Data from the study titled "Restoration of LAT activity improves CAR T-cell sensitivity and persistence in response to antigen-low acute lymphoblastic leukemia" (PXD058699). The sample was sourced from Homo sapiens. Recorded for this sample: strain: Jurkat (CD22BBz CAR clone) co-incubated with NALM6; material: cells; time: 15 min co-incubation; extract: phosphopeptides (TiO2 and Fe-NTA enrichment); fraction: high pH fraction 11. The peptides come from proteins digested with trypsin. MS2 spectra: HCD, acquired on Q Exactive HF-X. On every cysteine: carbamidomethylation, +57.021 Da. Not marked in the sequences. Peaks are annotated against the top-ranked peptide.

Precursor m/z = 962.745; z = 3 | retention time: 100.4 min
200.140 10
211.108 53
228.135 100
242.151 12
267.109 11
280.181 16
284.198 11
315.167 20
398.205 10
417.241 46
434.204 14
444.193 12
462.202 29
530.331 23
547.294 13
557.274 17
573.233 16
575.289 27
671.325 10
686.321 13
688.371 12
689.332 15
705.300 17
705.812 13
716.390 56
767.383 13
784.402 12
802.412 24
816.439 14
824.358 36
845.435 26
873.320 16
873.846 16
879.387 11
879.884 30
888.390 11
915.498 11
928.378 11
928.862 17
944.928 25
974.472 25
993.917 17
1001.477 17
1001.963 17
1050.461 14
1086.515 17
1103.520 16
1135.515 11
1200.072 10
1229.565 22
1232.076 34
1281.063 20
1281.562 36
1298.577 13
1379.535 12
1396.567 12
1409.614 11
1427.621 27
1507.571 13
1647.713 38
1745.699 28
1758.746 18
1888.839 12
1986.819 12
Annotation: 200.140 a2; 211.108 b2-NH3; 228.135 b2; 242.151 int(LQ); 267.109 int(HE); 280.181 y2; 284.198 int(GLI); 315.167 b3; 417.241 y3; 530.331 y4; 671.325 b7-H2O; 689.332 b7; 716.390 y6; 784.402 b8-H2O; 802.412 b8; 845.435 y7; 915.498 b9; 974.472 y8; 993.917 y17-H3PO4²⁺; 1050.461 y18-H3PO4²⁺; 1103.520 y9; 1135.515 y20-H3PO4²⁺; 1229.565 y11-H3PO4; 1281.063 y23-H3PO4²⁺; 1281.562 y23-H3PO4²⁺ M+1; 1396.567 y12-H3PO4; 1745.699 y15-H3PO4; 1986.819 y17-H3PO4
Best candidate: VQSGM(ox)GLILQGYES(ph)GS(ph)EEEGEIHEK(+4), 95%
Molecular formula: C114H178[2H]4N30O51P2S | Monoisotopic mass: 2885.2017 Da | Explained intensity: 51% | From protein: Serine/threonine-protein kinase PRP4 homolog (PRP4K, Q13523) | Residues: 129-153 | Taxon: Homo sapiens | Residues the ladder does not order: V1-Q2, G4-L7, Q10-S16, G20-E21, E24-K25